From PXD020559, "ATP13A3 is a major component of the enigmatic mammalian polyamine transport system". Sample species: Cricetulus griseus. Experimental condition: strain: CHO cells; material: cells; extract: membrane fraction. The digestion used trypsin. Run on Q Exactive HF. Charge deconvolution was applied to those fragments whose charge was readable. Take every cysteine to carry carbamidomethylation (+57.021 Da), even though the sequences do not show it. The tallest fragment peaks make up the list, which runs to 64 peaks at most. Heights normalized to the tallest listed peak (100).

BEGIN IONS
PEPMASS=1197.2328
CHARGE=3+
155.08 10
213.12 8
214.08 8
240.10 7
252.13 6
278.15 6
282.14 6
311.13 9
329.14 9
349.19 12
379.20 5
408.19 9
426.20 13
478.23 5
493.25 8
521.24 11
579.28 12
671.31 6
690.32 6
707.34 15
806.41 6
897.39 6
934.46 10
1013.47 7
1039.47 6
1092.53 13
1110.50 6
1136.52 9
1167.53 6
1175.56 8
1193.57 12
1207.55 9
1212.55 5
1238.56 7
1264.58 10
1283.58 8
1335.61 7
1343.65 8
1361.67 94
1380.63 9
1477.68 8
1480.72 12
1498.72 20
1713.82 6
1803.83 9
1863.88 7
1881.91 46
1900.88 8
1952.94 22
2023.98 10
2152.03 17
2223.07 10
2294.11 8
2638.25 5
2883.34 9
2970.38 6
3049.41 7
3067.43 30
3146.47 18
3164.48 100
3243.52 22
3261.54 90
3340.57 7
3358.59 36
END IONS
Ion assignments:
| m/z | ion |
|---|---|
| 278.15 | y2 +MK |
| 349.19 | y3 +A |
| 478.23 | y4 +E |
| 579.28 | y5 +T |
| 806.41 | y7 +VQ |
| 934.46 | y9 +GA |
| 1092.53 | y11 +GT |
| 1193.57 | y12 +T |
| 1361.67 | y14 +PA |
| 1498.72 | y15 +H |
| 1713.82 | y17 +SQ |
| 1881.91 | y19 +PA |
| 1952.94 | y20 +A |
| 2023.98 | y21 +A |
| 2152.03 | y23 +GA |
| 2223.07 | y24 +A |
| 2294.11 | y25 +A |
| 2638.25 | y29 |
| 2970.38 | y33 |
| 3067.43 | y34 +P |
| 3164.48 | y35 +P |
| 3261.54 | y36 +P |
| 3358.59 | y37 +P |
| 329.14 | b4 |
| 426.20 | b5 +P |
| 707.34 | b8 +PPS |
| 2883.34 | b34 |
| 1175.56 | y12-H2O |
| 1343.65 | y14-H2O |
| 1480.72 | y15-H2O |
| 1863.88 | y19-H2O |
| 3049.41 | y34-H2O |
| 3146.47 | y35-H2O |
| 3243.52 | y36-H2O |
| 3340.57 | y37-H2O |
| 214.08 | b3-H2O |
| 311.13 | b4-H2O |
| 408.19 | b5-H2O |
| 155.08 | int(GP) |
| 252.13 | int(GPP) |
| 282.14 | int(PPS) |
| 379.20 | int(PPPS) |
| 521.24 | int(PASQH) |
Leading candidate: SSGPPPPSGTSGSEAAAGAAAPASQHPATGTGAVQTEAMK 0.99
Mods: none
Calculated mass: 3588.6751 Da
Cleavages seen: 25 of 39
From protein: Caprin-1 isoform X2 (Caprin1, A0A9J7JVV4)
Organism: Cricetulus griseus
Stretches of unproven order: S1-G3, G9-S11, G12-A15, G18-A19, P22-A23, S24-Q25, P27-A28, G30-T31, G32-A33, M39-K40